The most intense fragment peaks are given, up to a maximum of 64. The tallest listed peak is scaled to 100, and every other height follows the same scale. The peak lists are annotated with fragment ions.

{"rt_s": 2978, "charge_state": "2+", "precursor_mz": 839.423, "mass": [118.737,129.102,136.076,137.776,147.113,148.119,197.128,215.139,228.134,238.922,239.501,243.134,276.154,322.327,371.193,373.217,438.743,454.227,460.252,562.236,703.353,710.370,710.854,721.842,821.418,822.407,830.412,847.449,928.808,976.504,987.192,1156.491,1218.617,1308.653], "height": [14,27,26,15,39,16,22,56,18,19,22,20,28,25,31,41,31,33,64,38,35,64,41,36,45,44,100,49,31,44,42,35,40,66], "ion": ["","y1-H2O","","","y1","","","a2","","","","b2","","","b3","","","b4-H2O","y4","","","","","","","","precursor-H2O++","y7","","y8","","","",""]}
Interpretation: ELQTMVEHHLGQQK - 0.90
Molecular formula: C71H116N22O23S
Explained intensity: 37%
Protein: Protein phosphatase 1 regulatory subunit 1A (Ppp1r1a, Q9ERT9)
Organism: Mus musculus
Neutral mass: 1676.831 Da

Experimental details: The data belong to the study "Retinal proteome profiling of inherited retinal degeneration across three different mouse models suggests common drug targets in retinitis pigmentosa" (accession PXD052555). Source organism: Mus musculus. Retinal proteomes of inherited retinal degeneration mouse models were compared with age- and sex-matched wild-type mice to find shared disease pathways and possible drug targets in retinitis pigmentosa. This set holds the rd10 cohort reared in darkness to postnatal day 28, then moved to cyclic light and sampled at postnatal day 38, with 6 rd10 and 6 wild-type retinas analysed by data-dependent acquisition. Conditions of this sample: material: retina; genotype: wild type; health: healthy; time: postnatal day 38; setting: dark rearing to postnatal day 28, then cyclic light rearing for 9 days; sex: female. The digesting enzyme was trypsin. Measured on Q Exactive (HCD).